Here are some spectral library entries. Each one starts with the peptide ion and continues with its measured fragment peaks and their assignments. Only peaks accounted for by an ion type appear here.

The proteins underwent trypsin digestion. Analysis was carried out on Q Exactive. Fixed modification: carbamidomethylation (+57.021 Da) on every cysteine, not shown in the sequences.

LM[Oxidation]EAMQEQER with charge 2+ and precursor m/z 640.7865
175.119 27 y1+
197.129 17 b2-CH4SO+
258.108 4 internal QE
261.128 23 b2+
277.084 13 internal M[Oxidation]E
326.172 6 b3-CH4SO+
348.124 5 internal M[Oxidation]EA
390.171 6 b3+
432.220 15 y3+
561.261 15 y4+
672.297 11 y5-NH3+
689.321 20 y5+
820.366 51 y6+
891.403 68 y7+
1002.432 6 y8-H2O+
1003.416 6 y8-NH3+
1020.442 100 y8+
1103.479 5 y9-CH4SO+
Reliability: 0.99